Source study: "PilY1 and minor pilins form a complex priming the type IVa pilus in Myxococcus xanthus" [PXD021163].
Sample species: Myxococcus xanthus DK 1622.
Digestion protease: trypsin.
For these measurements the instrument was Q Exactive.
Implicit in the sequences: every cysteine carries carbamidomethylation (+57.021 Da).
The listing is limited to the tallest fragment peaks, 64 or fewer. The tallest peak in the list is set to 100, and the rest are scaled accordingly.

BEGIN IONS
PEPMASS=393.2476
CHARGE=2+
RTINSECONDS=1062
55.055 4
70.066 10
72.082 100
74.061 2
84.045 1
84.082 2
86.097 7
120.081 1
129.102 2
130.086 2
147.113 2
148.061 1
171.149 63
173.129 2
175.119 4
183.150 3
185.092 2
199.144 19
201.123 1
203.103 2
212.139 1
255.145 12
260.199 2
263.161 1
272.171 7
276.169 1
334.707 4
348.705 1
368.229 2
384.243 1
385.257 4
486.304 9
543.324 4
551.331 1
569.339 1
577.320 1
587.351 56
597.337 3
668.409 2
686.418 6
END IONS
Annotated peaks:
175.12  y1
272.17  y2
385.26  y3
486.30  y4
587.35  y5
686.42  y6
199.14  b2
255.15  y2-17
368.23  y3-17
569.34  y5-18
668.41  y6-18
334.71  y6-18(2+)
171.15  a2
384.24  prec-18(2+)
173.13  VT-28 internal
185.09  TT-18 internal
201.12  VT internal
203.10  TT internal
70.07  P immonium
72.08  V immonium
74.06  T immonium
86.10  L/I immonium
Candidates, best first: {"VVTTLPR": "99%"}
Modified residues: none
Theoretical neutral mass: 784.4807 Da
Precursor error: -0.1 ppm
Intensity explained: 90%
Backbone bonds with an ion: 6 of 6
Precursor neutral mass: 784.481 Da
Residues whose order the peaks leave open: none